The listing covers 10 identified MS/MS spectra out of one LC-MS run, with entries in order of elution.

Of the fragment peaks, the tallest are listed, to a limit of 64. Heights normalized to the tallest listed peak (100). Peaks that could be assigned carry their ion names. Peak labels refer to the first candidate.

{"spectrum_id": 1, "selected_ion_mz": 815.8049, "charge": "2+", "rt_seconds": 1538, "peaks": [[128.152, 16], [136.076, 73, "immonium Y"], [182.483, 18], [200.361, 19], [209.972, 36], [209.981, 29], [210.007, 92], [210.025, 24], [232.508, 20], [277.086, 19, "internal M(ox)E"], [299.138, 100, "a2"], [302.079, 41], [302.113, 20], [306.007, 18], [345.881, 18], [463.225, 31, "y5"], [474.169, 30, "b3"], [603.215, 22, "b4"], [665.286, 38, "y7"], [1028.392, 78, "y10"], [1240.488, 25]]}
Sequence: YYM(ox)ESEM(ox)SDGGSSR
Match probability: 0.90
Not ruled out: none in contention

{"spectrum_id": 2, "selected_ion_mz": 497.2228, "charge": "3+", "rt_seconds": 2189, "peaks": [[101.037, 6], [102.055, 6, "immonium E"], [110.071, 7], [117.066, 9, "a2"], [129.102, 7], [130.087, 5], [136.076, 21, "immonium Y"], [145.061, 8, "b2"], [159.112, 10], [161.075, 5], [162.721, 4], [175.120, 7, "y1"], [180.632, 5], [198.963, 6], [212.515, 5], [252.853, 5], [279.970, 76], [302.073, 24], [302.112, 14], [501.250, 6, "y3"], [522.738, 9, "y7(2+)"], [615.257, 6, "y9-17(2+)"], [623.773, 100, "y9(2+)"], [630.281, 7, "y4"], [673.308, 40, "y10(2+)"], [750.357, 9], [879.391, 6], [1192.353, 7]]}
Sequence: GSVSDREEEYYR
Match probability: 0.99
Not ruled out: none in contention

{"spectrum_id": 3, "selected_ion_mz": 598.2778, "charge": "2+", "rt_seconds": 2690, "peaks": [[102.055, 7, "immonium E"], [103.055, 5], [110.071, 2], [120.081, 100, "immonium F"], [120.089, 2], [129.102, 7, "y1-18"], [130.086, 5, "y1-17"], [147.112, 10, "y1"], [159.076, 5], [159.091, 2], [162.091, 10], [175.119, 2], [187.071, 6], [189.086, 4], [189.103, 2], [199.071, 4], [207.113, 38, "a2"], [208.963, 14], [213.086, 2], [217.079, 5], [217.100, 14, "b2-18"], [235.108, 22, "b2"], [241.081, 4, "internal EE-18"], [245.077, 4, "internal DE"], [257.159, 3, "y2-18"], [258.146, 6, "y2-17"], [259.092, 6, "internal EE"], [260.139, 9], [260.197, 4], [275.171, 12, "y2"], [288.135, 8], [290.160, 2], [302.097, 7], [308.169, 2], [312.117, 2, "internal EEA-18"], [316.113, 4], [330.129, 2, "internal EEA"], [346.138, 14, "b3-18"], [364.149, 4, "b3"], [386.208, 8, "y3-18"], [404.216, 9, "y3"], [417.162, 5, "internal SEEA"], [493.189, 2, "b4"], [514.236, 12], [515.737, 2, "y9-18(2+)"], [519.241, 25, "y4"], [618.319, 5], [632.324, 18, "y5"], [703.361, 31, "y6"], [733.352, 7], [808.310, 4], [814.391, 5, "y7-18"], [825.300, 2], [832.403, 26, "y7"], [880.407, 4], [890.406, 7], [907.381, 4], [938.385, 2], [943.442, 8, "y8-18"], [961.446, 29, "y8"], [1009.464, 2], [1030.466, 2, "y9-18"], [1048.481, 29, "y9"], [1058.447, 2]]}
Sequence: FSEEALDEQK
Match probability: 0.99
Not ruled out: none in contention

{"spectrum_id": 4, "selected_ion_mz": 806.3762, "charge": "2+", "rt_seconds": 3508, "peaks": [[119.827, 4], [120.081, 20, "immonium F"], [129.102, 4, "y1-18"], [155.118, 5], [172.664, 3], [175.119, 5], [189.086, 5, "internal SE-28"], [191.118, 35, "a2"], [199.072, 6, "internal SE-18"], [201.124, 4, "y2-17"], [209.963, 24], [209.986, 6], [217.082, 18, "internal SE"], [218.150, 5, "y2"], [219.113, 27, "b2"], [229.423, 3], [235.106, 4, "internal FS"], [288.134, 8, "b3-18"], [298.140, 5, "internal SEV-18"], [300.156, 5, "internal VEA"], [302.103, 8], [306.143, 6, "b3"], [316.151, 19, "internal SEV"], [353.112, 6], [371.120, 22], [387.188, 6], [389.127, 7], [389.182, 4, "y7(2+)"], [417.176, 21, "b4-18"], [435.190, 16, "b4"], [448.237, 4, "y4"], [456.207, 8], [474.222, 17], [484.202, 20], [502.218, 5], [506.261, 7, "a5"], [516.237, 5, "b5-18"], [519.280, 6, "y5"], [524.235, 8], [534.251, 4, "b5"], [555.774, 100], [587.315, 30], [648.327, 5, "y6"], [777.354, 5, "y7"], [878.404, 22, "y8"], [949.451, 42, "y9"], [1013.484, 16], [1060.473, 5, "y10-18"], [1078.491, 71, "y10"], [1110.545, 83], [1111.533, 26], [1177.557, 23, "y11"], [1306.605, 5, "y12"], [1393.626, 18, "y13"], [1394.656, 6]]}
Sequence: AFSEVEATEEATEAK
Match probability: 0.99
Not ruled out: none in contention

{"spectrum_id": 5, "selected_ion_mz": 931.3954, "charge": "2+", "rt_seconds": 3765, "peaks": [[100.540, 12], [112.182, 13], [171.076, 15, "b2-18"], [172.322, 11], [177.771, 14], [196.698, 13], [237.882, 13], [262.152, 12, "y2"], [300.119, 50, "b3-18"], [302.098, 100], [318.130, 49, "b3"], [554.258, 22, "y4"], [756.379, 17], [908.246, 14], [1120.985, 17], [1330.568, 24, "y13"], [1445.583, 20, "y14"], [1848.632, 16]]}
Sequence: STEVDGGDGGNFTAYESR
Match probability: 0.90
Not ruled out: none in contention

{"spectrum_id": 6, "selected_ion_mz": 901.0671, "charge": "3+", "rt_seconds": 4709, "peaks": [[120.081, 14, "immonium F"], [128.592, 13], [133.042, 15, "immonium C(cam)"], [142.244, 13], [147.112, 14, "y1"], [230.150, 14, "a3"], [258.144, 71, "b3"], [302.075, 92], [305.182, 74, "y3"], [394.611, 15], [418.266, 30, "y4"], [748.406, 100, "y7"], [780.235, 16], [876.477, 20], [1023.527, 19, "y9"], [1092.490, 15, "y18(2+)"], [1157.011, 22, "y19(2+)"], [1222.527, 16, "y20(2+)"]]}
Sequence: SGIMEIEREDNDEC(cam)FQGC(cam)IIGTK
Match probability: 0.90
Not ruled out: none in contention

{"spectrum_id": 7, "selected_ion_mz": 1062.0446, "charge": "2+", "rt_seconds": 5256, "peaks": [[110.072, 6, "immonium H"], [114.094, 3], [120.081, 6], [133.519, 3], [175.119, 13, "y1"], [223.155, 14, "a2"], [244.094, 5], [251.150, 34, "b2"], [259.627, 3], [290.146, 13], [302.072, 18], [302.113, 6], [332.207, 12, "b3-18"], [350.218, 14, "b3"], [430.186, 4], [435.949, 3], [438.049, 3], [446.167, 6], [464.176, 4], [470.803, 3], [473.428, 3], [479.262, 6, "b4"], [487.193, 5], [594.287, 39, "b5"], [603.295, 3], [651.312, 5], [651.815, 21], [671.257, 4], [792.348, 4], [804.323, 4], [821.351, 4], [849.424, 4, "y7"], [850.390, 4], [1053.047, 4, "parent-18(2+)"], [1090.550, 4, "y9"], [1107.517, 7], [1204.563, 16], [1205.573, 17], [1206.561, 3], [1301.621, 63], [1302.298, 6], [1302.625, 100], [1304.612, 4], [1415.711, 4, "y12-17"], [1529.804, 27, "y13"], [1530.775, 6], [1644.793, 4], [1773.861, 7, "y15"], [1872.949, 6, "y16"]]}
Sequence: HLVEDPQTLQIAMETEIR
Match probability: 0.90
Not ruled out: none in contention

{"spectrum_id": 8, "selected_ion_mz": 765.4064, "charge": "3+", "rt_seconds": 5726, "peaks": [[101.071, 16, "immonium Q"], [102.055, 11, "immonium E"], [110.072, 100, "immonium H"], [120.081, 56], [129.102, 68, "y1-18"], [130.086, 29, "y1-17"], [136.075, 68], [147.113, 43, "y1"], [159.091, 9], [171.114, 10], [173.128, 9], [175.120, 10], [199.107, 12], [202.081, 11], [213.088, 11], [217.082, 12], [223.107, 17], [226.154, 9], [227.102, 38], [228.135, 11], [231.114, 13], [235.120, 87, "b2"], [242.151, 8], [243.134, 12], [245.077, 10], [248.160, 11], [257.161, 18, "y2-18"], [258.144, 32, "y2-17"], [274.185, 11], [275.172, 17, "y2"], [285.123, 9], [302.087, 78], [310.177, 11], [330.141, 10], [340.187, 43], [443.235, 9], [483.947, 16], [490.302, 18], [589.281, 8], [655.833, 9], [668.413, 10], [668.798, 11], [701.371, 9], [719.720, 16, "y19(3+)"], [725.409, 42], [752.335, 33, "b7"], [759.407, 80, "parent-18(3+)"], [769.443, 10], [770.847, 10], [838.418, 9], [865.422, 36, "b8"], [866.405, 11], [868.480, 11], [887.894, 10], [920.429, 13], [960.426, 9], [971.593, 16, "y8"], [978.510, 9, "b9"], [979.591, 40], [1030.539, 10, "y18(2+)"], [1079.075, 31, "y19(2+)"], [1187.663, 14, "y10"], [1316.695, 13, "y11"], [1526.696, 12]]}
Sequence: HPSADMLLLESELDKNLIQK
Match probability: 0.90
Not ruled out: none in contention

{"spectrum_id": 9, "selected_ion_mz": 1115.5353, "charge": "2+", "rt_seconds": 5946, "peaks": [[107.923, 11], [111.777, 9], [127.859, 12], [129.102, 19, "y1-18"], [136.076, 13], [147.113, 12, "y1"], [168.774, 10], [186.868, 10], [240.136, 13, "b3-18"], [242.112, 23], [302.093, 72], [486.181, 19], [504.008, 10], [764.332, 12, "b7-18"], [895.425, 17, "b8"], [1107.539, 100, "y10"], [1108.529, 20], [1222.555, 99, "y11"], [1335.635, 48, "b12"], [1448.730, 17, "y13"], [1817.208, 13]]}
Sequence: VTGM(ox)ETFLIDPDSFGSELQK
Match probability: 0.90
Not ruled out: none in contention

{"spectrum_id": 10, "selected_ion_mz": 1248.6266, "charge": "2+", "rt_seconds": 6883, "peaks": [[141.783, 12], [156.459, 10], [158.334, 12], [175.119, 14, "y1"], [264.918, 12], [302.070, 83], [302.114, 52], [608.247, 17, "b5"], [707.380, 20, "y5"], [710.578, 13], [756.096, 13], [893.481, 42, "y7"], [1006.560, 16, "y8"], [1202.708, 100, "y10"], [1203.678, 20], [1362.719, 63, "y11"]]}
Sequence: ISYDEIANDLC(cam)PVLSVQQLYR
Match probability: 0.90
Not ruled out: none in contention

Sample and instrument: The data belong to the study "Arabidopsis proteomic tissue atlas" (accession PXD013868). Organism of origin: Arabidopsis thaliana. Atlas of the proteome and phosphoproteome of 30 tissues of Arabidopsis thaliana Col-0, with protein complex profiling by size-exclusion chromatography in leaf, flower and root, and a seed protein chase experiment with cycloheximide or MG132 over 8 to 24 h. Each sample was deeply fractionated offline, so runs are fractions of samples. Tissues homogenized, trypsin digested; full proteome fractionated by hydrophilic strong anion exchange (24 fractions), phosphopeptides IMAC-enriched and basic RP fractionated; native SEC (Superose 6, 80 fractions); DDA on Q Exactive HF. Cleavage enzyme: trypsin. Spectra were recorded on Q Exactive HF using HCD fragmentation.